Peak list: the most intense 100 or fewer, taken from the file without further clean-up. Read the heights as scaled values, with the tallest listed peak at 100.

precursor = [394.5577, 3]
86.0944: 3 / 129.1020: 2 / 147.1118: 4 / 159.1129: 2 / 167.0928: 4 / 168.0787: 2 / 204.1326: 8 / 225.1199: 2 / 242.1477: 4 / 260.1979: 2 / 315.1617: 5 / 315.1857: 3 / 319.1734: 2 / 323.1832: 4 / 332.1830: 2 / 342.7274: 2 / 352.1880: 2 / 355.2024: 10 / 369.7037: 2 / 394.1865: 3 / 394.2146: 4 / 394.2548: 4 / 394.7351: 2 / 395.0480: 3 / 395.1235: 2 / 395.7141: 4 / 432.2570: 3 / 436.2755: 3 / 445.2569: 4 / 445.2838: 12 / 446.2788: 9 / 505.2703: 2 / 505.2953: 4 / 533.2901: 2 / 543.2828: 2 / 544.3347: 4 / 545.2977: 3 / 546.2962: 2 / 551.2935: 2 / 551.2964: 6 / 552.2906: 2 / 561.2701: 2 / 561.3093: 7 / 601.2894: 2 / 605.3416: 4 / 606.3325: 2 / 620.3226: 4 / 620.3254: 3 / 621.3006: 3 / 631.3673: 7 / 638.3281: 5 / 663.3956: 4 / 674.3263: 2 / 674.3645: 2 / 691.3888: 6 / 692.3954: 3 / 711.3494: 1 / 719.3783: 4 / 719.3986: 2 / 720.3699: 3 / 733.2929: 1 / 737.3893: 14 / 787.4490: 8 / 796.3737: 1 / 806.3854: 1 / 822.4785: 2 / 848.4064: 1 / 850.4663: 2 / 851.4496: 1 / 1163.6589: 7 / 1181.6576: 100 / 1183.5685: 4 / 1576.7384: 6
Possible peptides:
1. (cam)-HKIDSVIQGK - about even, 50%
2. H(cam)KIDSVIQGK - less likely, 15%
3. HK(cam)IDSVIQGK - less likely, 5%
The peaks do not settle the modification site.
Measured neutral mass: 1180.651 Da
Labelled peaks, taking the likeliest candidate: prec = 1181.66, b6 = 737.39, y4 = 445.28, y2 = 204.13, y6 = 631.37, y3-17 = 315.16, b5 = 638.33, a1 = 167.09, y5 = 544.33, b6-18 = 719.38, b2 = 323.18, y1 = 147.11, b5-18 = 620.32, imm(L/I) = 86.09, b5-17 = 621.30, b6-17 = 720.37, a7 = 822.48, y1-18 = 129.10, b4 = 551.29, b7 = 850.47, b4-18 = 533.29

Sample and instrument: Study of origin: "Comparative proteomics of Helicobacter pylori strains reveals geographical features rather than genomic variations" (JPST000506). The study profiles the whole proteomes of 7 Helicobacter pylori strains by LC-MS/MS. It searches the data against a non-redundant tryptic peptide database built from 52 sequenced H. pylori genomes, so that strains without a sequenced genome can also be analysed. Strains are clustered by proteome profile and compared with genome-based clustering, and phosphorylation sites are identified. The proteins underwent trypsin digestion.